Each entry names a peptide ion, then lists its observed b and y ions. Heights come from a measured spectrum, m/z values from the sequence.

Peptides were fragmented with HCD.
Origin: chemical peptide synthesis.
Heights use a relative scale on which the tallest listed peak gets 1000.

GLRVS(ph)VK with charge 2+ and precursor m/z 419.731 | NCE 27
MZ: 147.113, y: 1000, label: y1
MZ: 171.113, y: 50, label: b2
MZ: 246.181, y: 270, label: y2
MZ: 327.214, y: 220, label: b3
MZ: 413.180, y: 40, label: y3
MZ: 426.282, y: 110, label: b4
MZ: 593.281, y: 30, label: b5
MZ: 668.349, y: 50, label: y5

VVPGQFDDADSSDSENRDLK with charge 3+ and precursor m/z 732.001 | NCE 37
MZ: 147.113, y: 680, label: y1
MZ: 199.144, y: 240, label: b2
MZ: 260.197, y: 1000, label: y2
MZ: 431.225, y: 110, label: y7 2+
MZ: 575.770, y: 180, label: y10 2+
MZ: 633.284, y: 110, label: y11 2+
MZ: 645.368, y: 230, label: y5
MZ: 668.802, y: 260, label: y12 2+
MZ: 726.316, y: 110, label: y13 2+
MZ: 774.410, y: 190, label: y6
MZ: 783.829, y: 240, label: y14 2+
MZ: 857.364, y: 340, label: y15 2+
MZ: 861.442, y: 730, label: y7
MZ: 949.904, y: 420, label: y17 2+
MZ: 976.469, y: 360, label: y8
MZ: 998.430, y: 250, label: y18 2+
MZ: 1063.501, y: 340, label: y9
MZ: 1150.533, y: 510, label: y10
MZ: 1265.560, y: 370, label: y11
MZ: 1336.598, y: 110, label: y12
MZ: 1451.625, y: 110, label: y13
MZ: 1566.651, y: 80, label: y14

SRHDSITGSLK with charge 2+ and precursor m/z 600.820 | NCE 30
MZ: 147.113, y: 1000, label: y1
MZ: 244.140, y: 162, label: b2
MZ: 260.197, y: 312, label: y2
MZ: 347.229, y: 137, label: y3
MZ: 348.675, y: 38, label: b6 2+
MZ: 399.199, y: 50, label: b7 2+
MZ: 404.250, y: 250, label: y4
MZ: 427.709, y: 225, label: b8 2+
MZ: 471.225, y: 688, label: b9 2+
MZ: 479.254, y: 50, label: y9 2+
MZ: 496.226, y: 400, label: b4
MZ: 505.298, y: 213, label: y5
MZ: 527.767, y: 112, label: b10 2+
MZ: 618.382, y: 38, label: y6
MZ: 696.342, y: 275, label: b6
MZ: 705.414, y: 288, label: y7
MZ: 797.390, y: 175, label: b7
MZ: 820.441, y: 50, label: y8
MZ: 854.411, y: 213, label: b8
MZ: 941.444, y: 562, label: b9
MZ: 957.500, y: 288, label: y9
MZ: 1054.528, y: 650, label: b10

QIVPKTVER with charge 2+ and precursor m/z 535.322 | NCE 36
MZ: 175.119, y: 180, label: y1
MZ: 242.150, y: 200, label: b2
MZ: 304.162, y: 10, label: y2
MZ: 316.690, y: 30, label: y5 2+
MZ: 341.218, y: 40, label: b3
MZ: 365.216, y: 230, label: y6 2+
MZ: 403.230, y: 30, label: y3
MZ: 414.751, y: 30, label: y7 2+
MZ: 504.278, y: 160, label: y4
MZ: 632.373, y: 100, label: y5
MZ: 729.425, y: 1000, label: y6
MZ: 828.494, y: 300, label: y7
MZ: 941.578, y: 10, label: y8

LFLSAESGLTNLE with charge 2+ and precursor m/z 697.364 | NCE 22
MZ: 148.060, y: 1000, label: y1
MZ: 261.145, y: 750, label: y2
MZ: 261.160, y: 620, label: b2
MZ: 374.244, y: 470, label: b3
MZ: 375.187, y: 390, label: y3
MZ: 461.276, y: 270, label: b4
MZ: 476.235, y: 610, label: y4
MZ: 532.313, y: 250, label: b5
MZ: 589.319, y: 80, label: y5
MZ: 646.341, y: 230, label: y6
MZ: 661.356, y: 560, label: b6
MZ: 733.373, y: 490, label: y7
MZ: 748.388, y: 220, label: b7
MZ: 805.409, y: 240, label: b8
MZ: 862.415, y: 190, label: y8
MZ: 918.493, y: 570, label: b9
MZ: 933.452, y: 160, label: y9
MZ: 1019.541, y: 360, label: b10
MZ: 1020.484, y: 300, label: y10
MZ: 1133.568, y: 990, label: y11
MZ: 1246.668, y: 400, label: b12

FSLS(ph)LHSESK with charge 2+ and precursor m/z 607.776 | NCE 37
MZ: 147.113, y: 370, label: y1
MZ: 234.145, y: 1000, label: y2
MZ: 235.108, y: 540, label: b2
MZ: 294.143, y: 110, label: y5 2+
MZ: 363.187, y: 120, label: y3
MZ: 450.219, y: 900, label: y4
MZ: 587.278, y: 850, label: y5
MZ: 700.362, y: 420, label: y6
MZ: 867.361, y: 90, label: y7

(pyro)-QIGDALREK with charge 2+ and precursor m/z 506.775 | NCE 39
MZ: 147.113, y: 180, label: y1
MZ: 225.123, y: 610, label: b2
MZ: 273.174, y: 50, label: y4 2+
MZ: 276.155, y: 80, label: y2
MZ: 282.145, y: 130, label: b3
MZ: 308.692, y: 660, label: y5 2+
MZ: 366.206, y: 220, label: y6 2+
MZ: 394.717, y: 430, label: y7 2+
MZ: 397.172, y: 550, label: b4
MZ: 432.257, y: 550, label: y3
MZ: 451.259, y: 30, label: y8 2+
MZ: 468.209, y: 100, label: b5
MZ: 545.341, y: 660, label: y4
MZ: 616.378, y: 1000, label: y5
MZ: 731.405, y: 190, label: y6
MZ: 737.394, y: 90, label: b7
MZ: 788.426, y: 640, label: y7
MZ: 866.437, y: 40, label: b8

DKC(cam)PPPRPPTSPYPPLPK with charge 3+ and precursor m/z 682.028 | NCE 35
MZ: 147.113, y: 200, label: y1
MZ: 244.129, y: 360, label: b2
MZ: 244.166, y: 1000, label: y2
MZ: 404.160, y: 640, label: b3
MZ: 406.239, y: 30, label: y7 2+
MZ: 454.302, y: 50, label: y4
MZ: 501.213, y: 10, label: b4
MZ: 551.355, y: 380, label: y5
MZ: 597.332, y: 20, label: y11 2+
MZ: 617.306, y: 60, label: b11 2+
MZ: 665.832, y: 20, label: b12 2+
MZ: 723.909, y: 110, label: y13 2+
MZ: 747.364, y: 90, label: b13 2+
MZ: 772.435, y: 350, label: y14 2+
MZ: 795.890, y: 20, label: b14 2+
MZ: 811.471, y: 30, label: y7
MZ: 820.962, y: 850, label: y15 2+
MZ: 844.417, y: 20, label: b15 2+
MZ: 900.977, y: 140, label: y16 2+
MZ: 1193.656, y: 40, label: y11
MZ: 1446.810, y: 20, label: y13

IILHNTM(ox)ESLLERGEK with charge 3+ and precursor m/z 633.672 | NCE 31
MZ: 147.113, y: 276, label: y1
MZ: 227.175, y: 569, label: b2
MZ: 333.177, y: 34, label: y3
MZ: 366.206, y: 69, label: y6 2+
MZ: 466.264, y: 121, label: y8 2+
MZ: 484.747, y: 52, label: b8 2+
MZ: 489.278, y: 69, label: y4
MZ: 528.263, y: 52, label: b9 2+
MZ: 604.303, y: 34, label: y10 2+
MZ: 618.321, y: 276, label: y5
MZ: 654.827, y: 34, label: y11 2+
MZ: 692.409, y: 52, label: b6
MZ: 711.848, y: 396, label: y12 2+
MZ: 731.405, y: 466, label: y6
MZ: 780.378, y: 793, label: y13 2+
MZ: 836.920, y: 1000, label: y14 2+
MZ: 844.489, y: 259, label: y7
MZ: 876.951, y: 69, label: b15 2+
MZ: 893.462, y: 207, label: y15 2+
MZ: 931.521, y: 224, label: y8
MZ: 1060.563, y: 138, label: y9
MZ: 1168.603, y: 52, label: b10
MZ: 1422.689, y: 52, label: y12

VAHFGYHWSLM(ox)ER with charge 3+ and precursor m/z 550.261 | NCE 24
MZ: 171.113, y: 150, label: b2
MZ: 175.119, y: 100, label: y1
MZ: 308.172, y: 350, label: b3
MZ: 406.696, y: 400, label: b7 2+
MZ: 419.200, y: 175, label: y6 2+
MZ: 451.197, y: 50, label: y3
MZ: 455.240, y: 75, label: b4
MZ: 487.729, y: 125, label: y7 2+
MZ: 499.735, y: 275, label: b8 2+
MZ: 543.251, y: 100, label: b9 2+
MZ: 564.281, y: 150, label: y4
MZ: 569.261, y: 50, label: y8 2+
MZ: 597.772, y: 325, label: y9 2+
MZ: 651.313, y: 625, label: y5
MZ: 671.306, y: 1000, label: y10 2+
MZ: 675.325, y: 125, label: b6
MZ: 737.832, y: 25, label: b12 2+
MZ: 739.835, y: 700, label: y11 2+
MZ: 775.354, y: 225, label: y12 2+
MZ: 812.384, y: 250, label: b7
MZ: 837.392, y: 400, label: y6

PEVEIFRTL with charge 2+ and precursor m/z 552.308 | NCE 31
MZ: 132.102, y: 20, label: y1
MZ: 227.103, y: 760, label: b2
MZ: 326.171, y: 200, label: b3
MZ: 389.251, y: 60, label: y3
MZ: 436.237, y: 30, label: b7 2+
MZ: 455.214, y: 100, label: b4
MZ: 536.319, y: 240, label: y4
MZ: 649.403, y: 310, label: y5
MZ: 778.446, y: 590, label: y6
MZ: 877.514, y: 1000, label: y7
MZ: 1006.557, y: 530, label: y8

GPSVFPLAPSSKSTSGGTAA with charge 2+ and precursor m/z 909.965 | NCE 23
MZ: 155.081, y: 20, label: b2
MZ: 161.092, y: 10, label: y2
MZ: 242.114, y: 60, label: b3
MZ: 262.140, y: 20, label: y3
MZ: 341.182, y: 170, label: b4
MZ: 376.183, y: 30, label: y5
MZ: 463.215, y: 50, label: y6
MZ: 488.250, y: 570, label: b5
MZ: 564.262, y: 20, label: y7
MZ: 585.303, y: 50, label: b6
MZ: 651.294, y: 30, label: y8
MZ: 666.344, y: 260, label: y15 2+
MZ: 698.387, y: 160, label: b7
MZ: 722.378, y: 10, label: b15 2+
MZ: 739.878, y: 430, label: y16 2+
MZ: 750.888, y: 20, label: b16 2+
MZ: 769.424, y: 720, label: b8
MZ: 779.389, y: 50, label: y9
MZ: 789.412, y: 40, label: y17 2+
MZ: 829.923, y: 180, label: b18 2+
MZ: 865.441, y: 320, label: b19 2+
MZ: 866.421, y: 30, label: y10
MZ: 881.455, y: 20, label: y19 2+
MZ: 953.453, y: 30, label: y11
MZ: 1050.506, y: 840, label: y12
MZ: 1121.543, y: 190, label: y13
MZ: 1168.636, y: 20, label: b12
MZ: 1234.627, y: 50, label: y14
MZ: 1255.668, y: 10, label: b13
MZ: 1331.680, y: 1000, label: y15
MZ: 1356.716, y: 20, label: b14
MZ: 1443.748, y: 20, label: b15
MZ: 1478.749, y: 170, label: y16

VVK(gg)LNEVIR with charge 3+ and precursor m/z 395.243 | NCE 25
MZ: 175.119, y: 300, label: y1
MZ: 194.139, y: 40, label: y3 2+
MZ: 199.144, y: 370, label: b2
MZ: 221.145, y: 70, label: b3 2+
MZ: 277.687, y: 20, label: b4 2+
MZ: 288.203, y: 1000, label: y2
MZ: 315.682, y: 40, label: y5 2+
MZ: 334.708, y: 30, label: b5 2+
MZ: 372.224, y: 30, label: y6 2+
MZ: 387.271, y: 880, label: y3
MZ: 399.229, y: 50, label: b6 2+
MZ: 441.282, y: 130, label: b3
MZ: 493.293, y: 780, label: y7 2+
MZ: 505.306, y: 20, label: b8 2+
MZ: 516.314, y: 690, label: y4
MZ: 542.827, y: 380, label: y8 2+
MZ: 554.366, y: 90, label: b4
MZ: 630.357, y: 580, label: y5
MZ: 668.409, y: 60, label: b5
MZ: 743.441, y: 300, label: y6
MZ: 797.452, y: 120, label: b6
MZ: 985.579, y: 20, label: y7

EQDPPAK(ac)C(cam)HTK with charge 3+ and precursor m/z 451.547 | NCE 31
MZ: 147.113, y: 50, label: y1
MZ: 248.160, y: 90, label: y2
MZ: 258.108, y: 30, label: b2
MZ: 358.181, y: 30, label: y5 2+
MZ: 385.219, y: 40, label: y3
MZ: 393.700, y: 60, label: y6 2+
MZ: 442.226, y: 600, label: y7 2+
MZ: 490.753, y: 1000, label: y8 2+
MZ: 545.250, y: 90, label: y4
MZ: 548.266, y: 30, label: y9 2+
MZ: 715.356, y: 110, label: y5
MZ: 786.393, y: 150, label: y6
MZ: 883.445, y: 400, label: y7
MZ: 980.498, y: 20, label: y8